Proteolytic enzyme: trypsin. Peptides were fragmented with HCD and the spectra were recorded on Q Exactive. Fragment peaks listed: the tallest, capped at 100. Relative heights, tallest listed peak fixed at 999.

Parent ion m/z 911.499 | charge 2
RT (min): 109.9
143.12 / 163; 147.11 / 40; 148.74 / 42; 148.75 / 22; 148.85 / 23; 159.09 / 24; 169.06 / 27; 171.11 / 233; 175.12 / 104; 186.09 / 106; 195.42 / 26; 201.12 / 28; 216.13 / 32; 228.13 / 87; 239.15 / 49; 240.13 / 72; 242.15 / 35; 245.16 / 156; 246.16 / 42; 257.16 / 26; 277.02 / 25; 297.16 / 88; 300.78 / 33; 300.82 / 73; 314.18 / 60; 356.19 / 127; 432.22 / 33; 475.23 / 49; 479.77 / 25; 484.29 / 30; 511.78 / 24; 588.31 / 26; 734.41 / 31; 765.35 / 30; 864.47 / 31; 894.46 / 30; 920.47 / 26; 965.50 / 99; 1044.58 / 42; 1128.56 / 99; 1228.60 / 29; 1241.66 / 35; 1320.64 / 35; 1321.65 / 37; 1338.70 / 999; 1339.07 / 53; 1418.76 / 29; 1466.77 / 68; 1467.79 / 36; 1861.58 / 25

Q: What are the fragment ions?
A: 175.12 (y1) | 475.23 (y5) | 588.31 (y6) | 864.47 (y8) | 965.50 (y9) | 1128.56 (y10) | 1241.66 (y11) | 1338.70 (y12) | 171.11 (b2) | 228.13 (b3) | 356.19 (b4) | 484.29 (b5) | 479.77 (b9++) | 143.12 (a2) | 186.09 (internal GQ) | 242.15 (internal IAG) | 257.16 (internal QK) | 314.18 (internal GQK)

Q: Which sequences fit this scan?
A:
1. GLGQKPLYTYLIAGGDR	99%